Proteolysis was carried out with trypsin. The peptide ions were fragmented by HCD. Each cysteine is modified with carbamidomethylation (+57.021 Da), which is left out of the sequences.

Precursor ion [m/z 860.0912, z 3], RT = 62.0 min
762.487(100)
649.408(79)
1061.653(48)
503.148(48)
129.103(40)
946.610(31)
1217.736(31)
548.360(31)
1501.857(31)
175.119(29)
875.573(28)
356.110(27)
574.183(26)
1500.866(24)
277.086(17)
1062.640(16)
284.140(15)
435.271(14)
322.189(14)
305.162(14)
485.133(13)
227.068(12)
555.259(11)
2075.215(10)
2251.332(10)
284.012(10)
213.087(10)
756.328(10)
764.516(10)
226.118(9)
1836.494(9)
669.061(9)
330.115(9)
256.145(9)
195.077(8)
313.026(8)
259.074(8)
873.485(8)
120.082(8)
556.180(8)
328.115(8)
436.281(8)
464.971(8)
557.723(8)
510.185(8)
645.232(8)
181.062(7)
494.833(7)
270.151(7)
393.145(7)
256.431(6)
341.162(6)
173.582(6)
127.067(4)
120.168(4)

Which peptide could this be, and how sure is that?
EDEM(+15.99)AADGDKPWGVDALLTLIFR (0.99)

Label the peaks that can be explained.
175.119 y(1)+; 322.189 y(2)+; 435.271 y(3)+; 548.360 y(4)+; 649.408 y(5)+; 762.487 y(6)+; 875.573 y(7)+; 946.610 y(8)+; 1061.653 y(9)+; 1217.736 y(11)+; 1500.866 y(13)+; 305.162 y(2)-NH3+; 227.068 b(2)-H2O+; 356.110 b(3)-H2O+; 503.148 b(4)-H2O+; 574.183 b(5)-H2O+; 256.145 int. PW-CO; 259.074 int. EM(+15.99)-H2O; 277.086 int. EM(+15.99); 284.140 int. PW; 341.162 int. PWG; 555.259 int. PWGVD; 120.082 immonium F; 1501.857 y(13)+ M+1

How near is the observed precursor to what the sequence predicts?
The calculated m/z comes out at 860.0880, for an error of +3.7 ppm.

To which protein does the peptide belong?
Fascin-2 (FSCN2, O14926), residues 158 to 180.